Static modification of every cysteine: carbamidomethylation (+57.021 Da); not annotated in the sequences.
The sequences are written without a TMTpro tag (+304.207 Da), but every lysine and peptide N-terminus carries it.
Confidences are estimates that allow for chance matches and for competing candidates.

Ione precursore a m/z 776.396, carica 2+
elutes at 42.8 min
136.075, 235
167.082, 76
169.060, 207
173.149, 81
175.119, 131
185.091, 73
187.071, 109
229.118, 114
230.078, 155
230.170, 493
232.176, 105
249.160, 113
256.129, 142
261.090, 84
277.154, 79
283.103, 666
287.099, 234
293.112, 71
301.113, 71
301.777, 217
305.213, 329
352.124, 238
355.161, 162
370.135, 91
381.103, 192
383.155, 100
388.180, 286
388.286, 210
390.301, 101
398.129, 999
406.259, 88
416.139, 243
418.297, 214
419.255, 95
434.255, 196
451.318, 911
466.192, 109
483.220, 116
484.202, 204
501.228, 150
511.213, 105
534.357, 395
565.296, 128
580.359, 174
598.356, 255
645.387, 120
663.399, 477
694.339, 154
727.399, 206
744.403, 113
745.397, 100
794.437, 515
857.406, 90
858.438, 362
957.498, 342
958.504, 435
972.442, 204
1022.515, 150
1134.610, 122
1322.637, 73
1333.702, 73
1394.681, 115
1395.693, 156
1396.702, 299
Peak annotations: 451.318: y1, 580.359: y2, 858.438: y4, 434.255: b1, 565.296: b2, 694.339: b3, 857.406: b4, 406.259: a1, 136.075: imm Y, 305.213: cleaved tag
Likeliest peptide: EMEYDEK (98%)
Cleavages seen: 6 of 6
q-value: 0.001
Measured neutral mass: 1550.777 Da

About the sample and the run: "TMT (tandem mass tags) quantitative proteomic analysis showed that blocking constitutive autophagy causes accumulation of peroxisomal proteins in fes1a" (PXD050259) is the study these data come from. Sampled organism(s): Arabidopsis thaliana. Recorded for this sample: material: seedlings; medium: MS solid medium. The protease here was trypsin. How were the spectra acquired? On Q Exactive HF, using HCD.